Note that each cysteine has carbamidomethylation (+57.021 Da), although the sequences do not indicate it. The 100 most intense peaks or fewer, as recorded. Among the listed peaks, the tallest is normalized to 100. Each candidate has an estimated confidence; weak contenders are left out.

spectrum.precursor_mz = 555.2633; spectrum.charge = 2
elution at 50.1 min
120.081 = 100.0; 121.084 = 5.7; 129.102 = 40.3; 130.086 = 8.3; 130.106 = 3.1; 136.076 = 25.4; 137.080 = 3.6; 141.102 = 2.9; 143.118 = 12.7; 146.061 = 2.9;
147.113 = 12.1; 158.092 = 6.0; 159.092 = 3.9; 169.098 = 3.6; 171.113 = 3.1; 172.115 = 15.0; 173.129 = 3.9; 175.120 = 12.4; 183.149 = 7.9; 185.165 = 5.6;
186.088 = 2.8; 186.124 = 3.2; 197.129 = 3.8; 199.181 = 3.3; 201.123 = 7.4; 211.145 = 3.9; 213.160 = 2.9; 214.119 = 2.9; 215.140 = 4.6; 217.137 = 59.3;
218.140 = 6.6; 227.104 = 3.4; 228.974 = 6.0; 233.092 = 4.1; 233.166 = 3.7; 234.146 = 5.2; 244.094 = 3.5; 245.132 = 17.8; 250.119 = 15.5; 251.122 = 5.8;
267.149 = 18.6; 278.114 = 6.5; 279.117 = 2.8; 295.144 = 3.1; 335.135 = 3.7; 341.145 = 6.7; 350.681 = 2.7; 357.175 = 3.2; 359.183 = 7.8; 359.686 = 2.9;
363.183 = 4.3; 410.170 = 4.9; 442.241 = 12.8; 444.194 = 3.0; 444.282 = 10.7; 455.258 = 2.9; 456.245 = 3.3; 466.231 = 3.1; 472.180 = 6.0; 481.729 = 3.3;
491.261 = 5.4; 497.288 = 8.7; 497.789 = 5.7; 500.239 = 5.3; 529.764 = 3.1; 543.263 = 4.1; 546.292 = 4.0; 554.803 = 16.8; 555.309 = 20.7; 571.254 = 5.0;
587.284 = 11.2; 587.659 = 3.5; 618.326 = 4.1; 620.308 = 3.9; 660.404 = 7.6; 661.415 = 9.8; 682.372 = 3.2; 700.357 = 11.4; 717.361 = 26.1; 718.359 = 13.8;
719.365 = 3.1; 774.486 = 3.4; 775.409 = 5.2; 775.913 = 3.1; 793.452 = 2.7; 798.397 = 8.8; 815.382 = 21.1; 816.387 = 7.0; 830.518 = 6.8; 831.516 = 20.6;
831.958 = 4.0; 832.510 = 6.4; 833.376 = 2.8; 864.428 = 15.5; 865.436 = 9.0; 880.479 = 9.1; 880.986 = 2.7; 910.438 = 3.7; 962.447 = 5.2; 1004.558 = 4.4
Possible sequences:
- FFDLSHMGR: 0.70
- none of these: 0.30
Precursor neutral mass: 1108.512 Da
Peak labels: imm. F at 120.081, y7 at 815.382, a2 at 267.149, y1 at 175.120, y6 at 700.357, y7 iso1 at 816.387, y1-NH3 at 158.092, imm. F iso1 at 121.084, y4 at 500.239, y8 at 962.447, b3 at 410.170, y3 at 363.183, y8 2+ at 481.729, b2 at 295.144, y6 2+ at 350.681

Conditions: Experimental condition: organism: Metallosphaera javensis; material: whole cells; treatment: none (host monoculture). The digest was prepared with trypsin. Mass spectrometer: Orbitrap Exploris 480. Fragmentation method: HCD.